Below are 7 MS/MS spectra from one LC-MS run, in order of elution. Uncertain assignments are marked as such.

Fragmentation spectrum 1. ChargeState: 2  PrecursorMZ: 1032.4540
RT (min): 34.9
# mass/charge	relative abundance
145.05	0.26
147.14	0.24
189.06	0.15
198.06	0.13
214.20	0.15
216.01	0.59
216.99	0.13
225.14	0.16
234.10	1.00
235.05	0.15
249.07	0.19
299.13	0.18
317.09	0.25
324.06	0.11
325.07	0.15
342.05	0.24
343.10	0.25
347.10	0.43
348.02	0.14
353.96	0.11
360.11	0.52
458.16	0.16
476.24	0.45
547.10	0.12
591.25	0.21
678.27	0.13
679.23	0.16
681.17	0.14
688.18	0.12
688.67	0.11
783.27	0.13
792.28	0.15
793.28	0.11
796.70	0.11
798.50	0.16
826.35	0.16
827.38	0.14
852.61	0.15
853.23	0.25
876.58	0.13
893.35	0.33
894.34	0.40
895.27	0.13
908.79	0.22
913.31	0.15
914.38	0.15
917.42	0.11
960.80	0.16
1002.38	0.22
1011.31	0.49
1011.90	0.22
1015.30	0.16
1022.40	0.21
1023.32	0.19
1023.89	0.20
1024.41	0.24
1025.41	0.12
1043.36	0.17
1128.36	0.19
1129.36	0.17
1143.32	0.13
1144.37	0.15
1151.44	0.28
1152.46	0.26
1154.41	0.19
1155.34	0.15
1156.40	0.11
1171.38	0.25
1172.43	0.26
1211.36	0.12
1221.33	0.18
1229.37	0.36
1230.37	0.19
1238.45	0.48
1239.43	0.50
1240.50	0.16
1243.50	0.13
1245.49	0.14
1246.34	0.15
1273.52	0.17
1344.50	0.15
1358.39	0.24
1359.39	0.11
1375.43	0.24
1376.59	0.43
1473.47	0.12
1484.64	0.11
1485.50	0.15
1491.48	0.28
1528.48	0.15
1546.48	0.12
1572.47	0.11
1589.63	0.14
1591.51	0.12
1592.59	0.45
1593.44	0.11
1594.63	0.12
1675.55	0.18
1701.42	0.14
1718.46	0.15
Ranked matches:
* [+43.0058]-TSQLTDHSEETNSDELSK [probable]
Chemical formula: C81H130N24O39
Precursor mass error: +0.4 ppm
Explained intensity: 35%
Bond coverage: 15 of 17
Assigned peaks: 234.10 y2, 360.11 b3, 1238.45 y11, 476.24 y4, 347.10 y3, 893.35 y8, 1151.44 y10, 1152.46 y10 iso1, 145.05 b1, 343.10 b3-17, 1171.38 b10, 342.05 b3-18, 1375.43 y12, 147.14 y1, 1024.41 b9-18, 1022.40 y9, 591.25 y5, 1154.41 b10-17, 458.16 y4-18, 826.35 b7, 792.28 y7, 1155.34 b10-17 iso1, 913.31 b8, 678.27 y6, 1473.47 b13, 1025.41 b9-18 iso1, 1591.51 y14

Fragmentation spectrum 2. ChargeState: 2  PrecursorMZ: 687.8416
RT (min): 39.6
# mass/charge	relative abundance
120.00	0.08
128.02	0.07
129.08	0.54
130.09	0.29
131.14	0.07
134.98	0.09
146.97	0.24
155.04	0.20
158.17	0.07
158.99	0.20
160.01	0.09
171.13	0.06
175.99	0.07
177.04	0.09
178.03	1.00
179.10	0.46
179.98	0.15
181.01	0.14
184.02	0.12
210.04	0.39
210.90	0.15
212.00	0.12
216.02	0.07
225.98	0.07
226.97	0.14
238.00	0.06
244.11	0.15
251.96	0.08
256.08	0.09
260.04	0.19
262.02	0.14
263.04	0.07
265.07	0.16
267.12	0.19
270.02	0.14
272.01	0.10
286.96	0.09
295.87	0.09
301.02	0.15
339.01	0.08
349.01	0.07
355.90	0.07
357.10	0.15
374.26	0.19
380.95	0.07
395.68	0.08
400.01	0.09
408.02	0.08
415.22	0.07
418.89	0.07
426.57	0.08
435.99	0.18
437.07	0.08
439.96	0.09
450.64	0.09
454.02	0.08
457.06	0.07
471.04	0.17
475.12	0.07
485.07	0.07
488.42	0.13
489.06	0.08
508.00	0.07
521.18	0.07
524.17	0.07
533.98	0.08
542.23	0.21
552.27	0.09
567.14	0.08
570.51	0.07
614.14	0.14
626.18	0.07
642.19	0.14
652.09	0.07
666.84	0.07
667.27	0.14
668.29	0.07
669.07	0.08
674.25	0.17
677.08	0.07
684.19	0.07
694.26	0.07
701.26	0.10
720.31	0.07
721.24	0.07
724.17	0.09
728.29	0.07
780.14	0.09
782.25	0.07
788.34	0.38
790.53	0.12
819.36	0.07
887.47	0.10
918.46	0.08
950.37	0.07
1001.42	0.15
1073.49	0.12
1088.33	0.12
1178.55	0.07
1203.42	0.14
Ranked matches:
* [+43.0058]-KDSNVNWNNLK [favoured]
Assigned peaks: 129.08 y1-18, 788.34 y6, 146.97 y1, 158.99 imm W, 374.26 y3, 260.04 y2, 674.25 y5, 471.04 b4-17, 357.10 b3-17 or y3-17, 1001.42 y8 or b8, 270.02 b2-17, 1203.42 y10, 488.42 y4 or b4, 1088.33 y9, 701.26 b6, 887.47 y7 or b7, 286.96 b2, 684.19 b6-17

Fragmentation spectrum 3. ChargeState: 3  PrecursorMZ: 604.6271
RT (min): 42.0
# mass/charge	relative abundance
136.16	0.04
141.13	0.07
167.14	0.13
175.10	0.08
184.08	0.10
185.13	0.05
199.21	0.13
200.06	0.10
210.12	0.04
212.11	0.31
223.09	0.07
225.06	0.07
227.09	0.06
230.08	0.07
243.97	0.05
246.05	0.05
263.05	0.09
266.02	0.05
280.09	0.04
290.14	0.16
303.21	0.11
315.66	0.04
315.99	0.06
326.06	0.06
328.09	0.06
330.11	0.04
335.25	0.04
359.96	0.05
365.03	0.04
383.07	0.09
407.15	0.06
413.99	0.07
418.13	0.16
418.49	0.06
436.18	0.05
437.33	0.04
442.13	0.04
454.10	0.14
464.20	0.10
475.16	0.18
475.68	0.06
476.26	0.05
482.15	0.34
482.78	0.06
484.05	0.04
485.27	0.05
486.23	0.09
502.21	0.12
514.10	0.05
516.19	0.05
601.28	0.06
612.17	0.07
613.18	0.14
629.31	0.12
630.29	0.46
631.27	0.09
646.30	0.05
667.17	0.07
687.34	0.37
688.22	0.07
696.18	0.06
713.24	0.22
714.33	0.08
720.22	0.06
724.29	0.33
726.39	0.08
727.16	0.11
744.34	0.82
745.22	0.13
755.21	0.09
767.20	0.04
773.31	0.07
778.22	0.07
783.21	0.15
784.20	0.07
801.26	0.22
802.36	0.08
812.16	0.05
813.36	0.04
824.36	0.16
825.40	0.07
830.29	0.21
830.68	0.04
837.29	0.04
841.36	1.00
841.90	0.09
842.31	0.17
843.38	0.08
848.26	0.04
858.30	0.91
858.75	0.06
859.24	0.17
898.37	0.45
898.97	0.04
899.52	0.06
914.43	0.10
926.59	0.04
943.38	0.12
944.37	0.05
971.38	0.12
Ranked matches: no reliable match

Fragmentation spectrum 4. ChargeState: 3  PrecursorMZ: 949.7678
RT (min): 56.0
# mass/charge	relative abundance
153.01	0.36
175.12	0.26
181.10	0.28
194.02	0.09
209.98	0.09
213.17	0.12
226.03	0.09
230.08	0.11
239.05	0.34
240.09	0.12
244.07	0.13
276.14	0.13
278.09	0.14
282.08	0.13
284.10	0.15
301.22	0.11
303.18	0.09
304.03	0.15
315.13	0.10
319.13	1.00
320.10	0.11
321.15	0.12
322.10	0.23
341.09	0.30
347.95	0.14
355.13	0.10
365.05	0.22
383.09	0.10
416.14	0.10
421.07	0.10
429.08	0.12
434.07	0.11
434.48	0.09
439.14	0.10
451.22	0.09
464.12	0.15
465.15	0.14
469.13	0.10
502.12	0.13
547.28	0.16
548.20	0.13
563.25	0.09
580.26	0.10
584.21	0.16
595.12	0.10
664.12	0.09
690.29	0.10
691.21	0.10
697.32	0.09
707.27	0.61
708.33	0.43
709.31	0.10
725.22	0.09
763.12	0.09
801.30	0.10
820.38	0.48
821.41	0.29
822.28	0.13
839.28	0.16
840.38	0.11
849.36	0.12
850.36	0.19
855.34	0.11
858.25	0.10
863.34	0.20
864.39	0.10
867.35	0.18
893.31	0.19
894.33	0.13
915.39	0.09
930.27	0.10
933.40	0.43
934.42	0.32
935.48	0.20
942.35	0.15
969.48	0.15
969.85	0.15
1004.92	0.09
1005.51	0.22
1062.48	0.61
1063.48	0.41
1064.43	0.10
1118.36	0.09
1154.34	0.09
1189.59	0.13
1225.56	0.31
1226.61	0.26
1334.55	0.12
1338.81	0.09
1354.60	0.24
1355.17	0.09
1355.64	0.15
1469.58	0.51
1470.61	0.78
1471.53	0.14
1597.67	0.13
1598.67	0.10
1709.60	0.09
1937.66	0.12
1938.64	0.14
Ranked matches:
* [+43.0058]-HTTVNENAPDQKDEYELLC[+57.0215]LDGSR [favoured]
Assigned peaks: 319.13 y3, 707.27 y6, 1062.48 y9, 1469.58 y12, 820.38 y7, 933.40 y8, 1063.48 y9 iso1, 153.01 a1, 934.42 y8 iso1, 1225.56 y10, 821.41 y7 iso1, 181.10 b1, 1226.61 y10 iso1, 175.12 y1, 1354.60 y11, 365.05 b3-18, 863.34 y14^2, 893.31 b15^2 or b8-17, 547.28 y5, 839.28 b7, 464.12 b4-18, 969.48 y16^2, 244.07 y2-18, 282.08 b2, 1597.67 y13, 1334.55 y23^2, 434.07 y4, 840.38 b7 iso1, 416.14 y4-18, 690.29 y6-17 or b12^2, 1598.67 y13 iso1, 355.13 a3, 383.09 b3, 1004.92 y17^2, 697.32 a6, 915.39 y8-18, 725.22 b6

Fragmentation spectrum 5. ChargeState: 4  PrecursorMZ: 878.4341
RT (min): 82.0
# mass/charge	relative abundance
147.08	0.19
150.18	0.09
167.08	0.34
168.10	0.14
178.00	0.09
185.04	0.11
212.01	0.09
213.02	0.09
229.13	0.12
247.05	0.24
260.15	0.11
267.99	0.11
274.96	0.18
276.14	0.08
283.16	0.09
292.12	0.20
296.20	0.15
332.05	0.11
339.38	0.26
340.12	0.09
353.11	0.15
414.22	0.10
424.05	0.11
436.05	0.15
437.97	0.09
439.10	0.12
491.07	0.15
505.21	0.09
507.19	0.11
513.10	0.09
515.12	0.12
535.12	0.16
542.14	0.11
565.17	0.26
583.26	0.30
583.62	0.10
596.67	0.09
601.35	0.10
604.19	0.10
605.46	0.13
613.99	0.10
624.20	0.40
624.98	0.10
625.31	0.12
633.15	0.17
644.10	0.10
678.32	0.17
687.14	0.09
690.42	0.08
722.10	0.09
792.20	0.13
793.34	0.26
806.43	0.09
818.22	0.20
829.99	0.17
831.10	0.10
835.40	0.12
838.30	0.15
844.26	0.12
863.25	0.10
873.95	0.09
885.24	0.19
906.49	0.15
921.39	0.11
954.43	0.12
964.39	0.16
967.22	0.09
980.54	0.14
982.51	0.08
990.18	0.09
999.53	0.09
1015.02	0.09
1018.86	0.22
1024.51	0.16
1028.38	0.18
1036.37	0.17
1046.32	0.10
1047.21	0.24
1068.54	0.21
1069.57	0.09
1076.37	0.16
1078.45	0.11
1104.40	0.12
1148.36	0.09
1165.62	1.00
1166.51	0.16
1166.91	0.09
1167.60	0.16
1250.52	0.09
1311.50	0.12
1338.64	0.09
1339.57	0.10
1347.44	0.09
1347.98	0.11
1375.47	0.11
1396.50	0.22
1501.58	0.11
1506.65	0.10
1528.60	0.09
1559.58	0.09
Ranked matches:
* H[+57.0215]PPEDGKPNYLNC[+57.0215]YVYGFHPPQIEIDLLK [uncertain]
* [+57.0215]-HPPEDGKPNYLNC[+57.0215]YVYGFHPPQIEIDLLK [outside chance]
Same sequence; the site is what is uncertain.
Assigned peaks for the leading candidate: 1165.62 y10, 167.08 a1, 583.26 y10^2 or y5-18, 1068.54 y9, 818.22 b7, 292.12 b2, 147.08 y1, 633.15 b5, 1166.51 y10 iso1, 835.40 y14^2, 515.12 b9^2, 260.15 y2, 921.39 b15^2, 1506.65 y13, 601.35 y5, 596.67 b10^2, 873.95 precursor-18^4, 1069.57 y9 iso1

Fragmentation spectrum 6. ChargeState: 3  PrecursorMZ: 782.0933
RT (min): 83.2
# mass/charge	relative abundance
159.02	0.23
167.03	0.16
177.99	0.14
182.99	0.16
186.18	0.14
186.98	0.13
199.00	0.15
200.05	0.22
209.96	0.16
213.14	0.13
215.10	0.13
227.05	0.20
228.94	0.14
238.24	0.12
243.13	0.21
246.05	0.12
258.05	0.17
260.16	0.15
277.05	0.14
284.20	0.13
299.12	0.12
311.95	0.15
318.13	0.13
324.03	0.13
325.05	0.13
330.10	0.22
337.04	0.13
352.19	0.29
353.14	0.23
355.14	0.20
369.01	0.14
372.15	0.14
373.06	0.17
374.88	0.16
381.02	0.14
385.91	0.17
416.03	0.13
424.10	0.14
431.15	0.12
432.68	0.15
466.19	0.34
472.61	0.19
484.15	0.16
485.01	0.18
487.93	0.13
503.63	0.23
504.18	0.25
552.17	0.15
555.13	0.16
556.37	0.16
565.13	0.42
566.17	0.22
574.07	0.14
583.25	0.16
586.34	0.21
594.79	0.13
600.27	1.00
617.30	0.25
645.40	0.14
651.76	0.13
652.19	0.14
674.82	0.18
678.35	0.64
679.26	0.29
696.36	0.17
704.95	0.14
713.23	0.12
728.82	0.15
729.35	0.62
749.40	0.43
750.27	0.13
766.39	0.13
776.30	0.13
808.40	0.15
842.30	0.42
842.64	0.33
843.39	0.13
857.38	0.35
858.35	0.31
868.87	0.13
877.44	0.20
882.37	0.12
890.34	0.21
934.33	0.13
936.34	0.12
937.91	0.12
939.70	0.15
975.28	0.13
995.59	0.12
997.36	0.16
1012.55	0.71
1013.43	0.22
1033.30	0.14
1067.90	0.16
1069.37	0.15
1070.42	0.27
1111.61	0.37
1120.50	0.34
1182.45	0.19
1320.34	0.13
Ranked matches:
* H[+57.0215]AAEVLAQENLVGLLEPINTR [outside chance]
* [+57.0215]-HAAEVLAQENLVGLLEPINTR [outside chance]
Same sequence; the site is what is uncertain.
Assigned peaks for the leading candidate: 600.27 y5, 1012.55 y9, 678.35 b6, 729.35 y6, 749.40 b7, 842.30 y7, 565.13 b5, 1111.61 y10, 466.19 b4, 1120.50 b10, 679.26 b6 iso1, 617.30 b11^2, 1013.43 y9 iso1, 877.44 b8, 556.37 y10^2, 583.25 y5-17, 167.03 a1, 808.40 b15^2, 372.15 y3-18, 337.04 b3, 750.27 b7 iso1, 776.30 precursor-18^3

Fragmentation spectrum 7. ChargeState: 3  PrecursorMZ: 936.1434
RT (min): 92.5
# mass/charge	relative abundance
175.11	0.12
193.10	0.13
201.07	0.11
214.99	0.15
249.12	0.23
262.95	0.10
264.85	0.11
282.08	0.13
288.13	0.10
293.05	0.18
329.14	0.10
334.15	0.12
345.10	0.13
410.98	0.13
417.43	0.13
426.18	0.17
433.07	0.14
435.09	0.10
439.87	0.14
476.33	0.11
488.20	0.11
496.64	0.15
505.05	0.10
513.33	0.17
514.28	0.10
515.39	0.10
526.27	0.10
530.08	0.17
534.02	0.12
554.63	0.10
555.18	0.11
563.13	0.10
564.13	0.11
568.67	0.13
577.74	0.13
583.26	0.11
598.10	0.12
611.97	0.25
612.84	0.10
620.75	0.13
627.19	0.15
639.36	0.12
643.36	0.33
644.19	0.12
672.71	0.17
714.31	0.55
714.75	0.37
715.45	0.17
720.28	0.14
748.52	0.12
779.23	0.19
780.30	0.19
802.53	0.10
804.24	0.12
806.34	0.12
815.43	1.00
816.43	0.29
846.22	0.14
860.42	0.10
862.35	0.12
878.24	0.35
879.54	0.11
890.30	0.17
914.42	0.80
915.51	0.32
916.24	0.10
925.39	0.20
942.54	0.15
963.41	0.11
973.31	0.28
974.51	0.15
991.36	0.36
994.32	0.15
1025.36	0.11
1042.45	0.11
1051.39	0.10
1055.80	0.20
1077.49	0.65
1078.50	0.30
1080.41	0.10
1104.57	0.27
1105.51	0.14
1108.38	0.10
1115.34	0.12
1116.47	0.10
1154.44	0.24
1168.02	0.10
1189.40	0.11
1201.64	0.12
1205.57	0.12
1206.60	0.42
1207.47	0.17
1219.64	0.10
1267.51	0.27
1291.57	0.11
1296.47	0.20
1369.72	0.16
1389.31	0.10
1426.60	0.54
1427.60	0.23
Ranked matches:
* [+43.0058]-IPSKMDFELYLGYEYVTALQNLR [favoured]
Assigned peaks: 815.43 y7, 914.42 y8, 1077.49 y9, 714.31 y6, 1426.60 y12, 1206.60 y10, 991.36 b8, 643.36 y5, 915.51 y8 iso1, 1078.50 y9 iso1, 816.43 y7 iso1, 1267.51 b10, 1427.60 y12 iso1, 1207.47 y10 iso1, 1369.72 y11, 175.11 y1, 644.19 y5 iso1, 862.35 b7, 583.26 b5-17, 963.41 a8, 288.13 y2

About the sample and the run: Digestion protease: trypsin. MS/MS fragmentation: HCD. Low-resolution MS/MS; allow 0.5 m/z on fragment masses.